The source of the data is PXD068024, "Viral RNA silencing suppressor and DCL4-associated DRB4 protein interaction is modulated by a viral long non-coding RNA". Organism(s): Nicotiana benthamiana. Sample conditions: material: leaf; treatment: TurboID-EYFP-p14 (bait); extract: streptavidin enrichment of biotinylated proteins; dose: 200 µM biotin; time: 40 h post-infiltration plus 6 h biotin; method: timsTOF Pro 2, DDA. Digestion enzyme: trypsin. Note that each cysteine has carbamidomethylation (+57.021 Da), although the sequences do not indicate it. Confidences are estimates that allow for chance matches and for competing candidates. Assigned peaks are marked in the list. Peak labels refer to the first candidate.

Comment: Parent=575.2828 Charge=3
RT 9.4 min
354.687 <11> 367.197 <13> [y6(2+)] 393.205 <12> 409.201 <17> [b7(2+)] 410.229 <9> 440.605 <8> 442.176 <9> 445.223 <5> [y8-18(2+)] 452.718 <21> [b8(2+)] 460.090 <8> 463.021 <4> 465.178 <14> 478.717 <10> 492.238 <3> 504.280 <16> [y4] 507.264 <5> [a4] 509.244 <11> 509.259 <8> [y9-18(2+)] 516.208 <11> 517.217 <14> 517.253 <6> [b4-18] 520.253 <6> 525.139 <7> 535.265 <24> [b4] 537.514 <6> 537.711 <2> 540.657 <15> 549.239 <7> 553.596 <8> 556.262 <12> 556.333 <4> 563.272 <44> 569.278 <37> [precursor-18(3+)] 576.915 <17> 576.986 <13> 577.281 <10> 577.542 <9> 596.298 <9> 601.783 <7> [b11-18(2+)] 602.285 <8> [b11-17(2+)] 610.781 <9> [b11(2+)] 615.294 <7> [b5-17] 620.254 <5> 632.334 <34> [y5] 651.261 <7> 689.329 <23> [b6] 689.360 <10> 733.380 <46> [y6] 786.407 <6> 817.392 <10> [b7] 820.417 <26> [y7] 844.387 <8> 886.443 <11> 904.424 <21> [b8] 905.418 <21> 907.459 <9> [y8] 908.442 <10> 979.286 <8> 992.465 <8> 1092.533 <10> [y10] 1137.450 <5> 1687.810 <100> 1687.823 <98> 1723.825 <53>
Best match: RTNYPGQSSTQSELR (99%)
Modifications: none | Formula: C70H114N24O27 | Mass error: -1.1 ppm | Backbone bonds with an ion: 8 of 14 | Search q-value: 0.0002 | Protein match: AAA-ATPase At3g50940 (LOC107777233, A0A1S3YKD5) | Residues: 139-153